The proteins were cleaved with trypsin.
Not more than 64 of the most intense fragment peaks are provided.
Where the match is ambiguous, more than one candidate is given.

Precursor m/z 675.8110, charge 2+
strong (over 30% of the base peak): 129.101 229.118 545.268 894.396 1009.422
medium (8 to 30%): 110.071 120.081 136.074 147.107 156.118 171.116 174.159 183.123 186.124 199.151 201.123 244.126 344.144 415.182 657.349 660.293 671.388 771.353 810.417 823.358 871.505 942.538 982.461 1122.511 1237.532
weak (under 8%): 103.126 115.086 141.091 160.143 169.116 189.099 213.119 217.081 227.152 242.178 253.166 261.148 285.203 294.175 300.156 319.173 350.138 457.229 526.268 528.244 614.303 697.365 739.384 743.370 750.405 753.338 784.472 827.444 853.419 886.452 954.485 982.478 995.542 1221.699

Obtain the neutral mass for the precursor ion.
1349.607 Da, which is the difference m/z − 1.00728 multiplied by 2.

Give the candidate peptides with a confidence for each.
IDIDAYDPESGR
Match confidence: 99%

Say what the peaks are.
136.074 → Y immonium
201.123 → a2
217.081 → int(ES)
229.118 → b2
300.156 → int(IDA)
319.173 → y3
344.144 → int(DID)
415.182 → int(DIDA)
457.229 → b4
528.244 → y5-17
545.268 → y5
660.293 → y6
823.358 → y7
894.396 → y8
1009.422 → y9
1122.511 → y10
1237.532 → y11

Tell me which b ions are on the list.
b2 and b4.